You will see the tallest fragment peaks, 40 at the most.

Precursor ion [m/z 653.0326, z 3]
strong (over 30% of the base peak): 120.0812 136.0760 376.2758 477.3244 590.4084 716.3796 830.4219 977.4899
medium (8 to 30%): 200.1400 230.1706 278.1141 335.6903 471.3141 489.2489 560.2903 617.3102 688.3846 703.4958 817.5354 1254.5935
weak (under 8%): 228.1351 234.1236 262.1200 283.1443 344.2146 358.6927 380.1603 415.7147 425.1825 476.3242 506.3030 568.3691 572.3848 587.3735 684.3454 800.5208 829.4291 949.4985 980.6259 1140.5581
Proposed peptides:
1) (+229.16)-NTDGVNFYNILTK(+229.16), near certain
Mass error: +1.9 ppm
Backbone bonds with an ion: 11 of 12
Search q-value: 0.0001
Source protein: Retinoid-inducible serine carboxypeptidase (Scpep1, Q920A6)
Order not shown by the fragments: T2-D3
Peak annotations: 120.0812 (imm. F) | 136.0760 (imm. Y) | 200.1400 (int(NI-CO)) | 228.1351 (int(NI)) | 230.1706 (cleaved tag) | 234.1236 (int(NF-CO)) | 262.1200 (int(NF)) | 278.1141 (int(YN)) | 344.2146 (b1) | 376.2758 (y1) | 425.1825 (int(NFY)) | 477.3244 (y2) | 560.2903 (b3) | 590.4084 (y3) | 617.3102 (b4) | 688.3846 (a5) | 703.4958 (y4) | 716.3796 (b5) | 817.5354 (y5) | 830.4219 (b6) | 949.4985 (a7) | 977.4899 (b7) | 1140.5581 (b8) | 1254.5935 (b9)

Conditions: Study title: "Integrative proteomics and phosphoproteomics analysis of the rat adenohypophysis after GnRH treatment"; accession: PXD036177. This sample is of Rattus norvegicus origin. Sample conditions: material: adenohypophysis; multiplexed conditions: negative control and GnRH (gonadorelin) treated. Digestion of the proteins employed trypsin. Spectra from Q Exactive HF, fragmentation method HCD.